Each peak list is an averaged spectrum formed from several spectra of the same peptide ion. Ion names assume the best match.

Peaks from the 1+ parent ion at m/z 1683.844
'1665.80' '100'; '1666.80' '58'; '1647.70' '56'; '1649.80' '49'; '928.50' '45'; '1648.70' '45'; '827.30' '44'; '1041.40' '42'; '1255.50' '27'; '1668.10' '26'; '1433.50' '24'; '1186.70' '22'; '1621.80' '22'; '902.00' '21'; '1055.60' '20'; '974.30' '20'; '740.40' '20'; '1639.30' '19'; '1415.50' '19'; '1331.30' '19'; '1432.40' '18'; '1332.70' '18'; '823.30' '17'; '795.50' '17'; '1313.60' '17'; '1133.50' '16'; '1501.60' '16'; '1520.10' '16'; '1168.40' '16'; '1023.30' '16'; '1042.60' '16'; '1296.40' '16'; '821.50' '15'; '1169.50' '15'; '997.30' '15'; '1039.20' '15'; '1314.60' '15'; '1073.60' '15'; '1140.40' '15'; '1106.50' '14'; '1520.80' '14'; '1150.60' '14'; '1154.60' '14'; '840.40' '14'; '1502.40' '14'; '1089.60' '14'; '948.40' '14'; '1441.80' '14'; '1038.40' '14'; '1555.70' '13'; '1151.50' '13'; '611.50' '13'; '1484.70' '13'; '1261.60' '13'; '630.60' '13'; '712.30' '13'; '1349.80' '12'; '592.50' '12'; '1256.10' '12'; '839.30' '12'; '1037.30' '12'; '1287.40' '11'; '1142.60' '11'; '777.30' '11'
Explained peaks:
* 740.40 = y6
* 827.30 = y7
* 928.50 = y8
* 1041.40 = y9
* 1154.60 = y10
* 1255.50 = y11
* 1441.80 = y13
* 1555.70 = y14
* 1073.60 = b11
* 1186.70 = b12
* 1349.80 = b13
* 839.30 = b9-H2O
* 1055.60 = b11-H2O
* 1168.40 = b12-H2O
* 1665.80 = parent-H2O
* 1042.60 = y9 isotope
* 1169.50 = b12-H2O isotope
Putative peptide: AGNGETILTSELYTSK - secure, 99%
Chemical formula: C72H118N18O28
Matched intensity: 34%
Source protein: UPF0339 protein YegP (yegP, P76402)
Organism: Escherichia coli

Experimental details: Biological source: Escherichia coli. Fragmentation: CID. Fragment masses are of low resolution, good to about 0.5 m/z.